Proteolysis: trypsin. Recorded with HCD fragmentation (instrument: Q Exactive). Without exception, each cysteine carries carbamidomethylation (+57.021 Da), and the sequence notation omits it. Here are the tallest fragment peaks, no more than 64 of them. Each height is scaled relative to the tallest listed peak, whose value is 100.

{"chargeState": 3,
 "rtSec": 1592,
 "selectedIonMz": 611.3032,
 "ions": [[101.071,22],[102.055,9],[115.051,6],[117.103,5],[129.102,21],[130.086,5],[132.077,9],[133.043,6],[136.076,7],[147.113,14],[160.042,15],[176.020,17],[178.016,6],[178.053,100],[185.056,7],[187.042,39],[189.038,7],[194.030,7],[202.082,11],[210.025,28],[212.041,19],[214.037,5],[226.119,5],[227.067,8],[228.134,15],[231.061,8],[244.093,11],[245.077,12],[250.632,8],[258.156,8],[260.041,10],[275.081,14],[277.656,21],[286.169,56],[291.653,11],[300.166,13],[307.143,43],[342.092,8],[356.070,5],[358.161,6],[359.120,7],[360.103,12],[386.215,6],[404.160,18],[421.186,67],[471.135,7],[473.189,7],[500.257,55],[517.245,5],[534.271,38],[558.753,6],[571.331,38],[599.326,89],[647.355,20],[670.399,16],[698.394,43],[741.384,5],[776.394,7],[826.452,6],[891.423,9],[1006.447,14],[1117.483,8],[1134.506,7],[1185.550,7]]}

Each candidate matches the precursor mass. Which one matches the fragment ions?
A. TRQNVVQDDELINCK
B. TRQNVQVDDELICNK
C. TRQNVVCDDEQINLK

TRQNVVQDDELINCK, listed as A. b and y ions matched: 18 for A, 15 for B and 9 for C.

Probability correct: 99%
Interpreted peaks:
147.113 y1
307.143 y2
421.186 y3
534.271 y4
647.355 y5
776.394 y6
891.423 y7
1006.447 y8
1134.506 y9
258.156 b2
386.215 b3
500.257 b4
250.632 b4++
599.326 b5
300.166 b5++
698.394 b6
826.452 b7
1185.550 b10
129.102 y1-H2O
130.086 y1-NH3
404.160 y3-NH3
517.245 y4-NH3
1117.483 y9-NH3
558.753 y9-H2O++
291.653 b5-NH3++
571.331 a5
670.399 a6
227.067 internal-DE-H2O
228.134 internal-VQ
231.061 internal-DD
244.093 internal-QD
245.077 internal-DE
275.081 internal-NC
342.092 internal-DDE-H2O
358.161 internal-DEL
359.120 internal-QDD
360.103 internal-DDE
473.189 internal-DDEL
101.071 Q immonium
102.055 E immonium
133.043 C(cam) immonium